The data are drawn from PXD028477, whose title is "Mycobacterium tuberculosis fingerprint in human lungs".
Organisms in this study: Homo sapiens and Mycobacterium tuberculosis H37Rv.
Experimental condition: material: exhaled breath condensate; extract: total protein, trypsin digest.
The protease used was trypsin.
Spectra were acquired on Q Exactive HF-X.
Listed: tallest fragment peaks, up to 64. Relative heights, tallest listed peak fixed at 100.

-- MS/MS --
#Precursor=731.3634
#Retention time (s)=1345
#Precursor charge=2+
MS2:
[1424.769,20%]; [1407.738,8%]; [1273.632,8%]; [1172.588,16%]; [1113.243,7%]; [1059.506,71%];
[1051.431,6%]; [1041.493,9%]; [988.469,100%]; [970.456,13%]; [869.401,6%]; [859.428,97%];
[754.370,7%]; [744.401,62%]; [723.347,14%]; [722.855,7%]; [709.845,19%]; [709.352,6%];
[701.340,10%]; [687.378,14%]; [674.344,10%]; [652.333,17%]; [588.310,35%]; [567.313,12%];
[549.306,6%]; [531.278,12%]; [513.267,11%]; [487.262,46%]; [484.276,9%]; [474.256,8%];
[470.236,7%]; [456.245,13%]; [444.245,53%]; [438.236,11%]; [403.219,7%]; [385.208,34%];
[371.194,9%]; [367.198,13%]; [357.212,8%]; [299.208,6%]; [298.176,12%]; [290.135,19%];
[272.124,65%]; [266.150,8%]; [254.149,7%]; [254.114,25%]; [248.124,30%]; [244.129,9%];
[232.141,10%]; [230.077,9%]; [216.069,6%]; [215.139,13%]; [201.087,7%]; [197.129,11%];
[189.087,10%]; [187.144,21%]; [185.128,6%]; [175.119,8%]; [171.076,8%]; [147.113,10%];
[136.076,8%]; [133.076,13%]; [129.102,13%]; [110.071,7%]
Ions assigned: 175.12 = y1; 232.14 = y2; 487.26 = y5; 588.31 = y6; 687.38 = y7; 744.40 = y8; 859.43 = y9; 988.47 = y10; 1059.51 = y11; 1172.59 = y12; 1273.63 = y13; 189.09 = b2; 290.14 = b3; 403.22 = b4; 474.26 = b5; 470.24 = y5-17; 970.46 = y10-18; 1041.49 = y11-18; 171.08 = b2-18; 272.12 = b3-18; 385.21 = b4-18; 456.25 = b5-18; 722.86 = precursor-17^2; 185.13 = internal LA; 187.14 = internal TL-28; 197.13 = internal TL-18; 201.09 = internal AE; 215.14 = internal TL; 298.18 = internal VTP
Putative peptide: STTLAEN[Deamidated]GVTPSAGR - 99%
Modified residues: deamidation on N7 | Calculated mass: 1460.7107 Da | Matched intensity: 63% | Organism: Mycobacterium tuberculosis | Measured neutral mass: 1460.712 Da | Stretches of unproven order: S1-T2, P11-A13